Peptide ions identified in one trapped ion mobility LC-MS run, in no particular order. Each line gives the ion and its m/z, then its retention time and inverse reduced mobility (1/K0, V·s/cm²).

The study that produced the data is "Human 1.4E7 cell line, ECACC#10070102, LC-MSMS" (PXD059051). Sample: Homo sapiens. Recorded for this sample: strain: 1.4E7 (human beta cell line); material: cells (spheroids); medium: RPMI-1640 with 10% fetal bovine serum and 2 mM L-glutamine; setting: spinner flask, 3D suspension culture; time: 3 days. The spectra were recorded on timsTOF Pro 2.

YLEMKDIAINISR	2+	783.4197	32.5	1.041
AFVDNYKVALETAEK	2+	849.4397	29.3	1.107
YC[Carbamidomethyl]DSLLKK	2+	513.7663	11.9	0.839
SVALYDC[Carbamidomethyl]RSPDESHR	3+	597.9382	11.9	0.820
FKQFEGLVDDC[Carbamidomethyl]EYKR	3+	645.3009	22.8	0.888
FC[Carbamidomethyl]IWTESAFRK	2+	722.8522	31.4	0.997
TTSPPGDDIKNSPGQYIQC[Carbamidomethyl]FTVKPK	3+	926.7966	29.5	1.097
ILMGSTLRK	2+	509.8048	13.8	0.868
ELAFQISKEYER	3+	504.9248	25.7	0.792
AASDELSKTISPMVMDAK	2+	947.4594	30.2	1.163
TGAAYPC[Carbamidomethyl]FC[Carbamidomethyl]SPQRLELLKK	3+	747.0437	28.7	0.943
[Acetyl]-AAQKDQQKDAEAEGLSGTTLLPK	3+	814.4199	25.6	1.075
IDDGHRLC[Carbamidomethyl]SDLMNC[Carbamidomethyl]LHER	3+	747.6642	27.6	0.953
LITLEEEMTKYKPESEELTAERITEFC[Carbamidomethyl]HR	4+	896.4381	34.0	1.090
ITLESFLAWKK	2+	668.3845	38.1	0.973
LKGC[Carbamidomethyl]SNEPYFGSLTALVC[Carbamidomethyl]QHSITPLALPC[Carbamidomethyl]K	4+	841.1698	40.3	1.058
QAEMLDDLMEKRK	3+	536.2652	23.8	0.777
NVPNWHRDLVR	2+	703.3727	16.4	0.972
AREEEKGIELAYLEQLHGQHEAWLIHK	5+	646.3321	31.7	0.904
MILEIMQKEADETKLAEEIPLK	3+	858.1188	38.3	1.092
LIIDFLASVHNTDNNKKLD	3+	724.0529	35.8	0.943
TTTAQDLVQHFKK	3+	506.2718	21.6	0.761
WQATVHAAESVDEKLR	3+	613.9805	19.8	0.884